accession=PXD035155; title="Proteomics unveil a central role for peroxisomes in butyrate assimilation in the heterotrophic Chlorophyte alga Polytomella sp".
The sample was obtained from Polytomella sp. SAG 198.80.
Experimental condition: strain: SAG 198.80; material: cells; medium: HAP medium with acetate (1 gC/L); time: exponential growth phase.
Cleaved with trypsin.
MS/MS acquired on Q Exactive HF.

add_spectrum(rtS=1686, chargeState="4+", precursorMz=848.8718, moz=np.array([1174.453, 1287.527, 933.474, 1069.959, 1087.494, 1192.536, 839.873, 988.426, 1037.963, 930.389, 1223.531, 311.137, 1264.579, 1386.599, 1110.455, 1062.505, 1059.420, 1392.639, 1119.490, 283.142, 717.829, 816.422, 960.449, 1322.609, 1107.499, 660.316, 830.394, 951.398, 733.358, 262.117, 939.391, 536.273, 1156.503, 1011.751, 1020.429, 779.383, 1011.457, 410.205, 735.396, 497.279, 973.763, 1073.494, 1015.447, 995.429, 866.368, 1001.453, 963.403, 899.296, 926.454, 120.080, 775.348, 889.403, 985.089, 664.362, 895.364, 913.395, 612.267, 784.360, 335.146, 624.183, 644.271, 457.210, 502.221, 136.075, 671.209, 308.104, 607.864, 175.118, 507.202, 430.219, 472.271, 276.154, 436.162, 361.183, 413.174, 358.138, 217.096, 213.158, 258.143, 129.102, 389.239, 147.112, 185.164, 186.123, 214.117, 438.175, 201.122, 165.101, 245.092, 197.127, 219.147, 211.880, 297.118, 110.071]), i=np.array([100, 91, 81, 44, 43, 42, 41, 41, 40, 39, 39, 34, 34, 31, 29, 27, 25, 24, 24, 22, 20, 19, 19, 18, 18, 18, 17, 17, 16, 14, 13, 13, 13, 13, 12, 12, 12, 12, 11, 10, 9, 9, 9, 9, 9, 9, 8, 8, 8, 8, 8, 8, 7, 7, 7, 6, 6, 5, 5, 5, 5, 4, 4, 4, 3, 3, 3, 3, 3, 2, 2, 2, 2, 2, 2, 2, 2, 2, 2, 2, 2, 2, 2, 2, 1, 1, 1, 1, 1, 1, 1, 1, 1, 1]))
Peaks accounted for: 110.071 (imm. H); 120.080 (imm. F); 175.118 (y1); 245.092 (b2-NH3); 262.117 (b2); 335.146 (y2); 361.183 (b3); 457.210 (b4-H2O); 660.316 (y11 2+); 717.829 (y12 2+); 733.358 (y6); 775.348 (y13 2+); 839.873 (y14 2+); 913.395 (b16-H2O 2+); 963.403 (y8); 988.426 (y17-CH4SO 2+); 1020.429 (y17 2+); 1037.963 (y18-CH4SO 2+); 1069.959 (y18 2+); 1087.494 (y19-CH4SO 2+); 1119.490 (y19 2+); 1223.531 (y21 2+)
Top hit: FNVNNENDAHVVVM(ox)DEDDISRDDVIGEC(cam)R
Chance of being right: 0.99
Alternative assignments: none in contention
Modified residues: oxidation on M14 and carbamidomethylation on C28 | Bonds covered: 14 of 28 | Precursor neutral mass: 3391.458 Da | Residues the ladder does not order: F1-N2, N4-D8, A9-H10, V13-D15, I19-R21, V24-E27